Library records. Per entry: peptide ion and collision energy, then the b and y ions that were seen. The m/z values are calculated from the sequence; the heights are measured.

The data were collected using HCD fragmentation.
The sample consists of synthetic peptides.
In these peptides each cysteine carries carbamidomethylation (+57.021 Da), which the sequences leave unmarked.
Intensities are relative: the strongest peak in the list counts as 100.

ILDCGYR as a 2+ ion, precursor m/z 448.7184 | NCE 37
175.119	23	y1
227.175	7	b2
338.182	3	y2
395.204	11	y3
555.234	100	y4
670.261	97	y5
783.345	56	y6

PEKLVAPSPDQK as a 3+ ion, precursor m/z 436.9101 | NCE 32
147.113	17	y1
227.103	24	b2
234.644	1	b4^2
244.129	15	y4^2
275.171	47	y2
284.179	2	b5^2
287.645	1	y5^2
319.697	2	b6^2
336.172	37	y6^2
355.198	21	b3
368.224	3	b7^2
371.690	2	y7^2
390.198	14	y3
411.740	2	b8^2
468.282	22	b4
487.251	100	y4
517.779	2	b10^2
567.350	9	b5
574.283	41	y5
638.387	18	b6
671.336	52	y6
742.373	8	y7
822.472	2	b8
841.441	2	y8
954.525	1	y9

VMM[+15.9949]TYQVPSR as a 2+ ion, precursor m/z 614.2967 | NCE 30
175.119	43	y1
231.116	23	b2
359.204	100	y3
378.152	15	b3
458.272	30	y4
499.242	7	y8^2
564.762	16	y9^2
586.331	61	y5
749.394	58	y6
850.442	73	y7
997.477	49	y8

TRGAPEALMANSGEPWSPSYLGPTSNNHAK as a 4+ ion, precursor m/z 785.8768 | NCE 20
147.113	2	y1
342.177	6	b7^2
398.719	28	b8^2
464.239	27	b9^2
499.758	21	b10^2
556.779	5	b11^2
585.953	24	y16^3
600.296	29	b12^2
628.806	4	b13^2
683.347	24	b7
693.328	27	b14^2
693.344	27	y13^2
715.000	6	y20^3
736.860	6	y14^2
741.854	4	b15^2
782.359	25	y22^3
796.431	47	b8
829.900	7	y15^2
868.427	9	y8
878.410	100	b17^2
878.426	100	y16^2
925.449	16	y9
927.472	25	b9
942.947	7	y17^2
971.458	38	y18^2
998.509	12	b10
1014.974	20	y19^2
1071.996	32	y20^2
1107.514	9	y21^2
1108.526	5	b21^2
1112.552	8	b11
1173.034	6	y22^2
1385.648	14	b14
1385.681	14	y13

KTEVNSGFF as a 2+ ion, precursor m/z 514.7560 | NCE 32
166.086	100	y1
313.155	24	y2
330.172	4	b6^2
359.193	4	b3
458.261	7	b4
572.304	6	b5
659.336	4	b6
716.357	49	b7
863.426	31	b8

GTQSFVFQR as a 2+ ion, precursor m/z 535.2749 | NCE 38
159.076	12	b2
175.119	29	y1
287.135	2	b3
303.178	15	y2
374.167	3	b4
450.246	68	y3
549.314	61	y4
696.383	56	y5
767.372	1	b7
783.415	100	y6
895.431	8	b8
911.473	23	y7